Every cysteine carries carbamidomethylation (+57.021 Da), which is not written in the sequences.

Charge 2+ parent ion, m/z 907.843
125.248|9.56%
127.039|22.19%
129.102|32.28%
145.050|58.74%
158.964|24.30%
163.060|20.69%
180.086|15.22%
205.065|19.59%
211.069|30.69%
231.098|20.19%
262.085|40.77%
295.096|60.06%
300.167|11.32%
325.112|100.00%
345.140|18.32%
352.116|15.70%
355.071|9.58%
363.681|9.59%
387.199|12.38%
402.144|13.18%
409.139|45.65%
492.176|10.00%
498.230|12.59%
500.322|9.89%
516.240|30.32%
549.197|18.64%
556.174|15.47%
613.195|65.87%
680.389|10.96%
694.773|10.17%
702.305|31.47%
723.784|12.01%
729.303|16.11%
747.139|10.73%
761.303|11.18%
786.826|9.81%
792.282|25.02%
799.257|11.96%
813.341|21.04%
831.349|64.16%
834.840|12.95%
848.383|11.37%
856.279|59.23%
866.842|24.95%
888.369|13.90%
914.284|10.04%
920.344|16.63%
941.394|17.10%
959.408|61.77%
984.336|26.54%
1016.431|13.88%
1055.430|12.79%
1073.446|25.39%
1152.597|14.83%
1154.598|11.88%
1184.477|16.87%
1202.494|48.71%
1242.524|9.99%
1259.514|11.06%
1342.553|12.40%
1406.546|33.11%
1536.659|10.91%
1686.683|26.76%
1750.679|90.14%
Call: GGKGSEGEEGAGGEGM(ox)GGM(ox)E
Certainty: high, 99%
Molecular formula: C67H107N21O34S2
Explained intensity: 59%
Bonds covered: 14 of 19
Species: Candidatus Nitrosocaldus
Neutral mass: 1813.671 Da
Fragment assignments: 205.065 (int GM(ox)); 231.098 (y2-CH4SO); 262.085 (int GM(ox)G); 295.096 (y2); 300.167 (b4); 345.140 (y4-CH4SO); 352.116 (y3); 387.199 (b5); 409.139 (y4); 492.176 (y5-CH4SO); 498.230 (b6-H2O); 516.240 (b6); 549.197 (y6-CH4SO); 556.174 (y5); 613.195 (y6); 694.773 (b16-H2O 2+); 702.305 (b8); 792.282 (y9-CH4SO); 799.257 (y8); 813.341 (b9-H2O); 831.349 (b9); 856.279 (y9); 888.369 (b10); 920.344 (y11-CH4SO); 941.394 (b11-H2O); 959.408 (b11); 984.336 (y11); 1016.431 (b12); 1055.430 (b13-H2O); 1073.446 (b13); 1184.477 (b14-H2O); 1202.494 (b14); 1259.514 (b15); 1342.553 (b16-CH4SO); 1406.546 (b16)

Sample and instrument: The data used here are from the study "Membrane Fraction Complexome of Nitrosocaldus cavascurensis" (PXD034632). This one is from Candidatus Nitrosocaldus cavascurensis. Conditions of this sample: material: cell membrane fraction; medium: freshwater medium with 1 mM ammonium chloride and 1 mM pyruvate; setting: bioreactor batch culture at 68 °C, pH 7.0; extract: n-dodecyl-beta-D-maltoside solubilized membrane proteins, blue-native PAGE gel bands. Proteolysis was carried out with trypsin. Spectrometer: Q Exactive HF. Multiply charged fragments may be listed at their singly charged m/z, since the data were charge-deconvoluted.